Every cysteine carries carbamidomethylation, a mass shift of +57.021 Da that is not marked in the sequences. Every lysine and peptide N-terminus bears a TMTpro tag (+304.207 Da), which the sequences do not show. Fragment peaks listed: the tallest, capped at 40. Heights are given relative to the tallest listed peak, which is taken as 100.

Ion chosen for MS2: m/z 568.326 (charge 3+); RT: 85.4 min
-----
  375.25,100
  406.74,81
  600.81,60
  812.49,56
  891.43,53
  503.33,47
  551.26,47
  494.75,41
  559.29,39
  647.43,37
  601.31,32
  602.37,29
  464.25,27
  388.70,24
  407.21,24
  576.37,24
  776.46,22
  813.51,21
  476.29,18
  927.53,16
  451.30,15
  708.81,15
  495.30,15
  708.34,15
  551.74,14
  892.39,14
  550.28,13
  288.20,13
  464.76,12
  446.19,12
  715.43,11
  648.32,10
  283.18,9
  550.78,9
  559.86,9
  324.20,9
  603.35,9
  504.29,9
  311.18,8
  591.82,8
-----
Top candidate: LSAAEDPLVQSLR
Match confidence: 0.99
Chemical formula: C68[13C]7H128N18[15N]2O24; Calculated monoisotopic mass: 1701.9586 Da; Explained intensity: 74%; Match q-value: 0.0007; Organism: Homo sapiens; Observed mass: 1701.956 Da; Residues whose order the peaks leave open: L1-A3, L12-R13
Fragment assignments:
  288.20 y(2)
  375.25 y(3)
  406.74 y(7)++
  446.19 b(6)++
  464.25 y(8)++
  494.75 b(7)++
  503.33 y(4)
  504.29 y(4) 13C
  551.26 b(8)++
  576.37 b(3)
  591.82 b(9)-H2O++
  600.81 b(9)++
  602.37 y(5)
  603.35 y(5) 13C
  647.43 b(4)
  648.32 b(4) 13C
  708.34 b(11)++
  715.43 y(6)
  776.46 b(5)
  812.49 y(7)
  813.51 y(7) 13C
  891.43 b(6)
  892.39 b(6) 13C
  927.53 y(8)

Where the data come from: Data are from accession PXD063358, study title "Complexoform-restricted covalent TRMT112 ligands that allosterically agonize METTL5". Species of origin: Homo sapiens. Chemical proteomic (activity-based protein profiling) study of bicyclopyrrolidine acrylamide stereoprobes to find proteins they engage stereoselectively in human cancer cells, leading to a TRMT112 ligand that acts only in the METTL5 complex. These runs are fractions of one TMT multiplex from protein-directed ABPP in Ramos cells pretreated with non-alkyne competitors or DMSO and then with stereomatched alkyne probes. Recorded for this sample: strain: Ramos; material: cells; extract: streptavidin enrichment of probe-labelled proteins (protein-directed ABPP); method: TMT multiplex, MS3, Orbitrap; multiplexed conditions: DMSO or competitors FWG-1A, FWG-1B, FWG-2A, FWG-2B (50 µM, 3 h) followed by alkyne probes FWG-3A, FWG-3B, FWG-4A, FWG-4B (10 µM, 1 h); fraction: 06. Protein cleavage by trypsin. Fragmentation by CID. Fragments were measured at unit resolution, so match them within 0.5 m/z.